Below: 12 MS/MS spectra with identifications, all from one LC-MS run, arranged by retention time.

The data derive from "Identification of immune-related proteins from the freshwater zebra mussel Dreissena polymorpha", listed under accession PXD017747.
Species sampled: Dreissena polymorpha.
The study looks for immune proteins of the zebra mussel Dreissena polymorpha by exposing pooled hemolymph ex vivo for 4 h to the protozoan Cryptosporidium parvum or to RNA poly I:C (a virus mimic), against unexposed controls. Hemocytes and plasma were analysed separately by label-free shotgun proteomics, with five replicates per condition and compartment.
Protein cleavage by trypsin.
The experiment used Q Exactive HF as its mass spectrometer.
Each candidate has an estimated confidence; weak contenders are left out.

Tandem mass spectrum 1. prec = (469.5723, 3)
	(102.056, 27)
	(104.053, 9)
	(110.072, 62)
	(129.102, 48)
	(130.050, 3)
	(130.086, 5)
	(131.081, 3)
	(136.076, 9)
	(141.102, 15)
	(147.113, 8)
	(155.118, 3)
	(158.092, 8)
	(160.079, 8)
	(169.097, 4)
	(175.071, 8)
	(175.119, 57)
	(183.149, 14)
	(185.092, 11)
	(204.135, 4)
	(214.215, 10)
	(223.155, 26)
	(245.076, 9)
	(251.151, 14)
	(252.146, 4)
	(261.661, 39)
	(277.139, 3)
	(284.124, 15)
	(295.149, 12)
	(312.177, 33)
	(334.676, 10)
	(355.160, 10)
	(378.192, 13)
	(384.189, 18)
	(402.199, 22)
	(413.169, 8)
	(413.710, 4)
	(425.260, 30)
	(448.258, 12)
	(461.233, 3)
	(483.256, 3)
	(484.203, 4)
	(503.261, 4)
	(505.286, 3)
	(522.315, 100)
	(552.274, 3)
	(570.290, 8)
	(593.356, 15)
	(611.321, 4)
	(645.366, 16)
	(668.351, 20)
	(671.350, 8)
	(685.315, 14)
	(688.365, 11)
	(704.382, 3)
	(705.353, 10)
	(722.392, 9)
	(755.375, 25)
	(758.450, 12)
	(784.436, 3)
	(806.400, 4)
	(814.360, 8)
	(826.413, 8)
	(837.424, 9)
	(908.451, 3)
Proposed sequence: DSKAPADEAPIHR, probability 99%
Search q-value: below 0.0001
Observed mass: 1405.695 Da
Ions assigned: 102.056 imm(E) | 110.072 imm(H) | 141.102 int AP-CO | 158.092 y1-NH3+ | 169.097 int AP | 175.071 a2+ | 175.119 y1+ | 223.155 int IH-CO | 245.076 int DE | 251.151 int IH | 261.661 y4++ | 277.139 b6-NH3++ | 284.124 int PAD | 295.149 y2-NH3+ | 312.177 y2+ | 355.160 int APAD | 384.189 b4-H2O+ | 402.199 b4+ | 413.169 int PADE | 425.260 y3+ | 484.203 int PADEA | 503.261 y9++ | 505.286 y4-NH3+ | 522.315 y4+ | 552.274 b6-H2O+ | 570.290 b6+ | 593.356 y5+ | 685.315 b7+ | 704.382 y6-H2O+ | 722.392 y6+ | 814.360 b8+ | 837.424 y7+ | 908.451 y8+

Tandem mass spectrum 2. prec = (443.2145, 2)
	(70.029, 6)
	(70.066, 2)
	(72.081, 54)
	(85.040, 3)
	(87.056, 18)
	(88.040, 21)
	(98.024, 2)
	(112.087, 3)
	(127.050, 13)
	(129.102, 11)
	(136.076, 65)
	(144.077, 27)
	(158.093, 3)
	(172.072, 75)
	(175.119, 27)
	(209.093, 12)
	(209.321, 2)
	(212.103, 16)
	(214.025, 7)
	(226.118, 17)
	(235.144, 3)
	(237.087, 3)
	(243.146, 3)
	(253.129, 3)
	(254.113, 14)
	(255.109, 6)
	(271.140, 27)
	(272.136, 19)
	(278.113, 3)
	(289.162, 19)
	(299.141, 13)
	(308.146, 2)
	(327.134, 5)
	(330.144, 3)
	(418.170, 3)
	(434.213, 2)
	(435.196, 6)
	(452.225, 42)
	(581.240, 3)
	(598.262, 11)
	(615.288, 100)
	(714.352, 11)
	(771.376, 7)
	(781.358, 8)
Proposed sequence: NGVYYNR, probability 99%
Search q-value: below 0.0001
Observed mass: 884.414 Da
Ions assigned: 72.081 imm(V) | 87.056 a1+ | 112.087 imm(R-NH3) | 136.076 imm(Y) | 144.077 a2+ | 158.093 y1-NH3+ | 172.072 b2+ | 175.119 y1+ | 243.146 a3+ | 253.129 b3-H2O+ | 254.113 b3-NH3+ | 271.140 b3+ | 272.136 y2-NH3+ | 278.113 int YN | 289.162 y2+ | 299.141 int YY-CO | 308.146 y4++ | 327.134 int YY | 434.213 prec-H2O++ | 435.196 y3-NH3+ | 452.225 y3+ | 598.262 y4-NH3+ | 615.288 y4+ | 714.352 y5+ | 771.376 y6+

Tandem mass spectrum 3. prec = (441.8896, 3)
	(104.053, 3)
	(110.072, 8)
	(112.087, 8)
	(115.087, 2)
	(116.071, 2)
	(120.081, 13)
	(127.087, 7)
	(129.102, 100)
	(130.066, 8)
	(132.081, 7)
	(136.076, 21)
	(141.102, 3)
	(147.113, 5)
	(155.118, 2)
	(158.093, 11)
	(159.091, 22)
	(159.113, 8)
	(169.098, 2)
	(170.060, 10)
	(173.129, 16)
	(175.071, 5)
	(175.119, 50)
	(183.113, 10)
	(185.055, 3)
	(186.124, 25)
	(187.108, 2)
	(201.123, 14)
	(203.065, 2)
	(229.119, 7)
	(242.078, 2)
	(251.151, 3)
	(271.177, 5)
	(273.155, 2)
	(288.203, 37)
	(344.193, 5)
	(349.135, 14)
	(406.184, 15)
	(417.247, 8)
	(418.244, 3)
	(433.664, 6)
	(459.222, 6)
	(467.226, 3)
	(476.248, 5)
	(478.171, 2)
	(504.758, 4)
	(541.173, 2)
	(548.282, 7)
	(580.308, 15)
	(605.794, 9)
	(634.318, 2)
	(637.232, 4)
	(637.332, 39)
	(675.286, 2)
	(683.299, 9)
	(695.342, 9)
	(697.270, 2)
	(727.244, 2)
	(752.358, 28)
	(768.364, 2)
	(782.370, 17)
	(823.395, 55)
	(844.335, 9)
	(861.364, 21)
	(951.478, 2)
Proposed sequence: IDSGKADGYELR, probability 99%
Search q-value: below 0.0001
Observed mass: 1322.647 Da
Ions assigned: 112.087 imm(R-NH3) | 136.076 imm(Y) | 158.093 y1-NH3+ | 175.071 int DS-CO | 175.119 y1+ | 185.055 int DS-H2O | 186.124 int GK | 201.123 a2+ | 203.065 int DS | 229.119 b2+ | 271.177 y2-NH3+ | 273.155 int SGK | 288.203 y2+ | 344.193 int SGKA | 417.247 y3+ | 476.248 y8++ | 504.758 y9++ | 548.282 y10++ | 580.308 y4+ | 605.794 y11++ | 637.332 y5+ | 752.358 y6+ | 823.395 y7+

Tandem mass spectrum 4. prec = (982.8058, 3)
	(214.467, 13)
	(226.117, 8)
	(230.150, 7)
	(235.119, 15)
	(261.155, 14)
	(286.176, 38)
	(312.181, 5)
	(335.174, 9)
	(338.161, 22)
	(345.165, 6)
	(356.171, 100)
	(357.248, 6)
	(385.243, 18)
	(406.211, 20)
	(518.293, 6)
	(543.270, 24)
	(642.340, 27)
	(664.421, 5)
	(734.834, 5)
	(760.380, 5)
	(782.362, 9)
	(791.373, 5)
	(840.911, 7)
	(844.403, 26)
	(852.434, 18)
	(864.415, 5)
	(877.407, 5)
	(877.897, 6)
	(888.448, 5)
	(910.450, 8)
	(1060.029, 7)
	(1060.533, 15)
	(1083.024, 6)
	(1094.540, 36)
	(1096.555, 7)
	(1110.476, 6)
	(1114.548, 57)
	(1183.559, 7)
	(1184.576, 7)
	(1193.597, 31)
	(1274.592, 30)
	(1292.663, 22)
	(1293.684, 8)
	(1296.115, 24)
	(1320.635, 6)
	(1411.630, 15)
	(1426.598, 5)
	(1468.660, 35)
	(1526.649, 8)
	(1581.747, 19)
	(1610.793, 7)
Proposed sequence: FAHPQGGSPC[+57.0215]AGEETKVVLHSDVHAGMK, probability 90%
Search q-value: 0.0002
Observed mass: 2945.396 Da
Ions assigned: 226.117 int PQ | 230.150 int TK | 235.119 int HP | 335.174 y3+ | 338.161 b3-H2O+ | 356.171 b3+ | 406.211 y4+ | 543.270 y5+ | 642.340 y6+ | 782.362 b8+ | 844.403 y8+ | 864.415 y25+++ | 877.407 b17++ | 910.450 y17-NH3++ | 1083.024 y20++ | 1094.540 y10+ | 1110.476 b11+ | 1183.559 y23++ | 1193.597 y11+ | 1292.663 y12+ | 1296.115 y25++ | 1526.649 b15+
Further peaks fit a co-eluting peptide: TAIVIGHC[+57.0215]PEGGQQGSLNK [z=2] - 261.155 y2+ | 286.176 b3+ | 385.243 b4+ | 518.293 y5+ | 852.434 b8+ | 888.448 y9+ | 1114.548 y11+ | 1320.635 b13+ | 1411.630 y13+ | 1468.660 y14+ | 1581.747 y15+

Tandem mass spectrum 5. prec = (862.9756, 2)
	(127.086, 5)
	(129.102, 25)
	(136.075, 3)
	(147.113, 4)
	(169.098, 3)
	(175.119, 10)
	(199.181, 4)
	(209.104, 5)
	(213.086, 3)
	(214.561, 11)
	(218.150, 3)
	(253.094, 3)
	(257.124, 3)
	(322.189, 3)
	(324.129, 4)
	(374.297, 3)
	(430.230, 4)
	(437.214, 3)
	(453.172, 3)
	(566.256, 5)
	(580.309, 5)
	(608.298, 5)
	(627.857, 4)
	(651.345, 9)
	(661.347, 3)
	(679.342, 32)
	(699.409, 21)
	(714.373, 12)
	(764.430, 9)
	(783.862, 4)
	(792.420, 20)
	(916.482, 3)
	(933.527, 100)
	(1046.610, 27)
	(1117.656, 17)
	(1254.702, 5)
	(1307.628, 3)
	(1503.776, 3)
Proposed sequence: LLEDHALPHPINVTR, probability 90%
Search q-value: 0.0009
Observed mass: 1723.937 Da
Ions assigned: 175.119 y1+ | 199.181 a2+ | 209.104 int HA | 253.094 int DH | 322.189 int HAL | 324.129 int DHA | 437.214 int DHAL | 453.172 int EDHA | 580.309 a5+ | 608.298 b5+ | 627.857 y11++ | 651.345 a6+ | 679.342 b6+ | 699.409 y6+ | 764.430 a7+ | 792.420 b7+ | 933.527 y8+ | 1046.610 y9+ | 1117.656 y10+ | 1254.702 y11+

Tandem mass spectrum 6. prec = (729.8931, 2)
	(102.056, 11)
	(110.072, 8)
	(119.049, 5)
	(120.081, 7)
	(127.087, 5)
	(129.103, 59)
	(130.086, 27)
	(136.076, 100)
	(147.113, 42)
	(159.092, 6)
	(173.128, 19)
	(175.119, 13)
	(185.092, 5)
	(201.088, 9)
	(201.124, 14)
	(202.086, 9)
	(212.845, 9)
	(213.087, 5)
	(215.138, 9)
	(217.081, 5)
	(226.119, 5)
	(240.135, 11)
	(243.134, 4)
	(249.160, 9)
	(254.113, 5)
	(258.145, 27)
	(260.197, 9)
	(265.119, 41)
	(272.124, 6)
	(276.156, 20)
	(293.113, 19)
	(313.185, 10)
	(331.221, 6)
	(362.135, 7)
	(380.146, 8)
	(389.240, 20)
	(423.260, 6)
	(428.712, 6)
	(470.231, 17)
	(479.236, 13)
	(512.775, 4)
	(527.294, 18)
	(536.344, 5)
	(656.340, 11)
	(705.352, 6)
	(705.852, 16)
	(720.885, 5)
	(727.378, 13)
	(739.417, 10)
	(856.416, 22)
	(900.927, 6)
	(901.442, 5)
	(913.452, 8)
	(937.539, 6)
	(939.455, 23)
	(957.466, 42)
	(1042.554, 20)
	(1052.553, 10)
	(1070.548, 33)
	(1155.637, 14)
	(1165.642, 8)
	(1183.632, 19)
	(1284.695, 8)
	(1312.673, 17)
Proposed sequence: RAALDEAETILEK, probability 99%
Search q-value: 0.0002
Observed mass: 1457.772 Da
Ions assigned: 102.056 imm(E) | 129.103 y1-H2O+ | 130.086 y1-NH3+ | 147.113 y1+ | 201.088 int EA | 215.138 int TI | 243.134 int LE | 258.145 y2-H2O+ | 276.156 y2+ | 389.240 y3+ | 428.712 b8++ | 470.231 b9-H2O++ | 479.236 b9++ | 527.294 b5+ | 656.340 b6+ | 720.885 prec-H2O++ | 727.378 b7+ | 856.416 b8+ | 939.455 b9-H2O+ | 957.466 b9+ | 1042.554 a10+ | 1070.548 b10+ | 1155.637 a11+ | 1183.632 b11+ | 1312.673 b12+
Further peaks fit a co-eluting peptide: YESLTDPSKLDTGKDLYIK [z=3] - 260.197 y2+ | 293.113 b2+ | 380.146 b3+ | 423.260 y3+ | 536.344 y4+ | 937.539 y8+ | 1165.642 y10+

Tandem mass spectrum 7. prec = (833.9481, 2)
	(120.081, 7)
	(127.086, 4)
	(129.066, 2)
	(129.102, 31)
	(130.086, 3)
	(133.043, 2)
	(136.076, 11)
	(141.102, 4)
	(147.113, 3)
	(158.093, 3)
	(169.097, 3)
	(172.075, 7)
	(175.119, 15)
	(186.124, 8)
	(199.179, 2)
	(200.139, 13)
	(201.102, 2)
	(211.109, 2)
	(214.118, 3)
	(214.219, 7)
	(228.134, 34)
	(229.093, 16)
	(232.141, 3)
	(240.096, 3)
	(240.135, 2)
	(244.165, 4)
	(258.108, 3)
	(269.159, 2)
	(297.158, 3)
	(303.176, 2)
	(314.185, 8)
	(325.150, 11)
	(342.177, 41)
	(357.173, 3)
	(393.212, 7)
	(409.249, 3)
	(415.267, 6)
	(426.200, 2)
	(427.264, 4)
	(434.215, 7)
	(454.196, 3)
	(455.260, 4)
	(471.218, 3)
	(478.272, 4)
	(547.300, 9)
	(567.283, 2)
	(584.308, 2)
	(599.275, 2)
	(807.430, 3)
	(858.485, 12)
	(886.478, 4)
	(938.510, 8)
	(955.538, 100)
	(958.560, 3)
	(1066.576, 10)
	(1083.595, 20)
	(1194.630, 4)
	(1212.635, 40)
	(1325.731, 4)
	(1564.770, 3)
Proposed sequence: INNIEQPPTIIMQR, probability 99%
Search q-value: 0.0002
Observed mass: 1665.882 Da
Ions assigned: 158.093 y1-NH3+ | 175.119 y1+ | 200.139 a2+ | 211.109 b2-NH3+ | 228.134 b2+ | 229.093 int NN | 240.096 int EQ-H2O | 258.108 int EQ | 303.176 y2+ | 314.185 a3+ | 325.150 b3-NH3+ | 342.177 b3+ | 357.173 int NIE | 427.264 a4+ | 434.215 y3+ | 455.260 b4+ | 471.218 int NNIE | 478.272 y8++ | 547.300 y4+ | 584.308 b5+ | 858.485 y7+ | 938.510 y8-NH3+ | 955.538 y8+ | 1066.576 y9-NH3+ | 1083.595 y9+ | 1194.630 y10-H2O+ | 1212.635 y10+ | 1325.731 y11+

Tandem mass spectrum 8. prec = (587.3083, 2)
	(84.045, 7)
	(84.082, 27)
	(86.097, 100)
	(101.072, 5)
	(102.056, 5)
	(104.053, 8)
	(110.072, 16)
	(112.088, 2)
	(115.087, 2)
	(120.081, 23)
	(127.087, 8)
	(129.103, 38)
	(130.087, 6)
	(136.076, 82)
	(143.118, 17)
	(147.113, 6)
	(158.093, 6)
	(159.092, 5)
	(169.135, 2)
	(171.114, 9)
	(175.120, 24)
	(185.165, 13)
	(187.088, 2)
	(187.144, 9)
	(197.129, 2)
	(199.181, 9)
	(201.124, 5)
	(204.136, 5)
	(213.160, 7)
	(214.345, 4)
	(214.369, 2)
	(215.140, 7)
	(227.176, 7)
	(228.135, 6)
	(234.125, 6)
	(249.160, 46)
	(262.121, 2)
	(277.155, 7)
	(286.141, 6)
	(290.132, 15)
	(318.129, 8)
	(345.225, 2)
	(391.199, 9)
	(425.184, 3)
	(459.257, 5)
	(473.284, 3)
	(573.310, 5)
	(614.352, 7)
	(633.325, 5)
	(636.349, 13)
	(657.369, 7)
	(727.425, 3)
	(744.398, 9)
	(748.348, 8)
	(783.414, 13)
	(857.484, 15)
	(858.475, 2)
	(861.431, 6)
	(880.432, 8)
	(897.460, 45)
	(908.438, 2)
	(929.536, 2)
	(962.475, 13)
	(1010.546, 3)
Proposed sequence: YINFYQGIR, probability 99%
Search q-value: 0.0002
Observed mass: 1172.602 Da
Ions assigned: 84.045 imm(Q-NH3) | 86.097 imm(L/I) | 101.072 imm(Q) | 112.088 imm(R-NH3) | 120.081 imm(F) | 136.076 imm(Y) | 143.118 int GI-CO | 158.093 y1-NH3+ | 171.114 int GI | 175.120 y1+ | 228.135 int IN | 234.125 int NF-CO | 249.160 a2+ | 262.121 int NF | 277.155 b2+ | 345.225 y3+ | 391.199 b3+ | 425.184 int NFY | 473.284 y4+ | 636.349 y5+ | 783.414 y6+ | 880.432 y7-NH3+ | 897.460 y7+ | 1010.546 y8+

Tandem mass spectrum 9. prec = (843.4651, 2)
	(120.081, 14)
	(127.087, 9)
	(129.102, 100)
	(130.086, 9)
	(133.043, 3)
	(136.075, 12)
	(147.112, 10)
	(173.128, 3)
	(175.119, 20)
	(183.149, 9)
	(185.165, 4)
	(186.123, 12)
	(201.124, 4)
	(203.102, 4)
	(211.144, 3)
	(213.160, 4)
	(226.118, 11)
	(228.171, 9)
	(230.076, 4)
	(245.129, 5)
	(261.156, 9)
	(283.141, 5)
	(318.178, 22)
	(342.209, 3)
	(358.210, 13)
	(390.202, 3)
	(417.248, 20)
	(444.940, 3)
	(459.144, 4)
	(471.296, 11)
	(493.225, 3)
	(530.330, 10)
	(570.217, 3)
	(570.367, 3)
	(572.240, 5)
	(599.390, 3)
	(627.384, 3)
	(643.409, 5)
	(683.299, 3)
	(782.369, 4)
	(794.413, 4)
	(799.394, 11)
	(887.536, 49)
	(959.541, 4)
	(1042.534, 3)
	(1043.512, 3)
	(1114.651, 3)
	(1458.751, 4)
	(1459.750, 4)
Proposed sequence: VKNDDNIPFLLVGNK, probability 99%
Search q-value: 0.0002
Observed mass: 1684.916 Da
Ions assigned: 120.081 imm(F) | 129.102 y1-H2O+ | 130.086 y1-NH3+ | 147.112 y1+ | 185.165 int LV-CO | 211.144 b2-NH3+ | 213.160 int LV | 228.171 b2+ | 230.076 int ND | 245.129 int PF | 261.156 y2+ | 318.178 y3+ | 342.209 b3+ | 358.210 int IPF | 417.248 y4+ | 459.144 int NDDN | 471.296 int IPFL | 530.330 y5+ | 570.367 int PFLLV | 627.384 int PFLLVG | 643.409 y6+ | 782.369 b7-NH3+ | 799.394 b7+ | 887.536 y8+ | 1043.512 b9+ | 1114.651 y10+ | 1458.751 y13+ | 1459.750 y13+ isotope

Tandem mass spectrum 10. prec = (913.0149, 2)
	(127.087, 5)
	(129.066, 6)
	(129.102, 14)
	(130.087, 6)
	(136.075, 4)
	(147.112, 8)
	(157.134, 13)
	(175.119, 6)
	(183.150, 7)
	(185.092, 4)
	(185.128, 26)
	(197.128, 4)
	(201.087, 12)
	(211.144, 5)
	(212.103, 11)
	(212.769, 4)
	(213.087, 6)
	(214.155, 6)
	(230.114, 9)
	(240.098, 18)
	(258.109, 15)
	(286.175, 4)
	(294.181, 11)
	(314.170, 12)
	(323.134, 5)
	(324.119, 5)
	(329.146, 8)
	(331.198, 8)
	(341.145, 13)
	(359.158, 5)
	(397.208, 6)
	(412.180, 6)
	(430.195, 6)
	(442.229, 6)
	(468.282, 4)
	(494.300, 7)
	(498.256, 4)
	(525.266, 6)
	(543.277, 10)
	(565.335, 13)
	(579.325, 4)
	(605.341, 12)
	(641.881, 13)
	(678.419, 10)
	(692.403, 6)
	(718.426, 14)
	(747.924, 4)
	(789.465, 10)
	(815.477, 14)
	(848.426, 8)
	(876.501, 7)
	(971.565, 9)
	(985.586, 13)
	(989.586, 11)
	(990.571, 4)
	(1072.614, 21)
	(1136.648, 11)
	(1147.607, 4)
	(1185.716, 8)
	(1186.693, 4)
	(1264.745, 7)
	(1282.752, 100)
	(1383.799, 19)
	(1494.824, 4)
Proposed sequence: LAEQTPLSGLHIASLFK, probability 99%
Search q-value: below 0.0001
Observed mass: 1824.015 Da
Ions assigned: 129.102 y1-H2O+ | 130.087 y1-NH3+ | 147.112 y1+ | 157.134 a2+ | 183.150 int PL-CO | 185.128 b2+ | 201.087 int AE | 211.144 int PL | 212.103 int QT-H2O | 230.114 int QT | 240.098 int EQ-H2O | 258.109 int EQ | 286.175 a3+ | 294.181 y2+ | 314.170 b3+ | 329.146 int AEQ | 341.145 int EQT-H2O | 359.158 int EQT | 430.195 int AEQT | 442.229 b4+ | 468.282 int PLSGL | 494.300 y4+ | 525.266 b5-H2O+ | 543.277 b5+ | 565.335 y5+ | 605.341 int PLSGLH | 641.881 y12++ | 678.419 y6+ | 692.403 y13++ | 747.924 y14-NH3++ | 815.477 y7+ | 985.586 y9+ | 1072.614 y10+ | 1147.607 b11+ | 1264.745 y12-H2O+ | 1282.752 y12+ | 1383.799 y13+ | 1494.824 y14-NH3+

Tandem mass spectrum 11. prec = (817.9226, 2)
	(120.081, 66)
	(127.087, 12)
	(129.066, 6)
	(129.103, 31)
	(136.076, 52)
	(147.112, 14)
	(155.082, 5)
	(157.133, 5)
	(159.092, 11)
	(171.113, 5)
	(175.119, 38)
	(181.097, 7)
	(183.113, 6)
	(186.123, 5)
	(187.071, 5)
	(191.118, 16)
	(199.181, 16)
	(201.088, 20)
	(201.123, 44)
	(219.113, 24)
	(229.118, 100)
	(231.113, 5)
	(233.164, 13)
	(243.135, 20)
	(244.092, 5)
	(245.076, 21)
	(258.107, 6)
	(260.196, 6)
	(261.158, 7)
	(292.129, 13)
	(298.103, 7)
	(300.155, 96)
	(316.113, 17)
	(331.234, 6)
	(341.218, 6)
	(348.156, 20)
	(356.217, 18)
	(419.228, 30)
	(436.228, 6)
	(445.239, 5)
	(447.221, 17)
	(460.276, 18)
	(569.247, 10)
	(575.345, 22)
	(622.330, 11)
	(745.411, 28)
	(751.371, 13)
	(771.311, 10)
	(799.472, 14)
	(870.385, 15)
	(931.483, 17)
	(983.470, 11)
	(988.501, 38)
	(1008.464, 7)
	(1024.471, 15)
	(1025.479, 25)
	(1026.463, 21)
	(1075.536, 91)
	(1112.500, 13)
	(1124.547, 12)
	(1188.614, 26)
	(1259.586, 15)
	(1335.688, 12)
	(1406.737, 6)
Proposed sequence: VEAFISGWGLDEALK, probability 99%
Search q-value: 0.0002
Observed mass: 1633.831 Da
Ions assigned: 120.081 imm(F) | 129.103 y1-H2O+ | 147.112 y1+ | 159.092 imm(W) | 171.113 int GL | 191.118 int AF-CO | 201.123 a2+ | 219.113 int AF | 229.118 b2+ | 233.164 int FI-CO | 245.076 int DE | 260.196 y2+ | 261.158 int FI | 300.155 b3+ | 331.234 y3+ | 348.156 int EAF | 419.228 a4+ | 447.221 b4+ | 460.276 y4+ | 745.411 y7+ | 931.483 y8+ | 988.501 y9+ | 1075.536 y10+ | 1188.614 y11+ | 1335.688 y12+ | 1406.737 y13+
Further peaks fit a co-eluting peptide: EADELFAAGEYQVGTDESVFNR [z=3] - 175.119 y1+ | 201.088 b2+ | 316.113 b3+ | 436.228 y3+ | 622.330 y5+ | 751.371 y6+ | 1024.471 y9+

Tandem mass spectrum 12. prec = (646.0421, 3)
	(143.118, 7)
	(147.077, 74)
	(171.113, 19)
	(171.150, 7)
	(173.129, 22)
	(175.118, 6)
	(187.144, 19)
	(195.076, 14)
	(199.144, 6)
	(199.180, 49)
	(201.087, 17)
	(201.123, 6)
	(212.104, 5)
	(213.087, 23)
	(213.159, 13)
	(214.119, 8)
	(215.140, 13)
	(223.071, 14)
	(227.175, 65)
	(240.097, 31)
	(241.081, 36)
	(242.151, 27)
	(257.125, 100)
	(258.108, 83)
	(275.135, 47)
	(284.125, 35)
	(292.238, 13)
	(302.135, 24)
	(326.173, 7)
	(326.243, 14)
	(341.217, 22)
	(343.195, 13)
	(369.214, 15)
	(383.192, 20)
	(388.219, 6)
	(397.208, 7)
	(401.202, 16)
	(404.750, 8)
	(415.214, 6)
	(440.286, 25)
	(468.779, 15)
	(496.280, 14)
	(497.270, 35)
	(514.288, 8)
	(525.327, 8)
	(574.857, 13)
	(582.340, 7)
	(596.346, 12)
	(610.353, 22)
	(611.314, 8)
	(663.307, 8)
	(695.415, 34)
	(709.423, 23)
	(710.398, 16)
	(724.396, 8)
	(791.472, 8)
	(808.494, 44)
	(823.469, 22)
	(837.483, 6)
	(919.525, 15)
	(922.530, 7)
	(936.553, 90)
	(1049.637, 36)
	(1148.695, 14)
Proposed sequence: LLVNPTGIQIVVAETIQQ, probability 99%
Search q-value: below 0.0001
Observed mass: 1935.104 Da
Ions assigned: 143.118 int GI-CO | 147.077 y1+ | 171.113 int GI | 171.150 int VV-CO | 187.144 int TI-CO | 199.144 int VV | 199.180 a2+ | 201.087 int AE | 212.104 int NP | 213.159 int LV | 214.119 int VN | 215.140 int TI | 227.175 b2+ | 242.151 int IQ | 257.125 y2-H2O+ | 258.108 y2-NH3+ | 275.135 y2+ | 284.125 int AET-H2O | 302.135 int AET | 326.243 b3+ | 341.217 int QIV | 343.195 int TIQ | 369.214 int PTGI | 388.219 y3+ | 401.202 int VAET | 440.286 b4+ | 497.270 int PTGIQ | 610.353 int PTGIQI | 695.415 b7+ | 791.472 b8-NH3+ | 808.494 b8+ | 919.525 b9-NH3+ | 936.553 b9+ | 1049.637 b10+ | 1148.695 b11+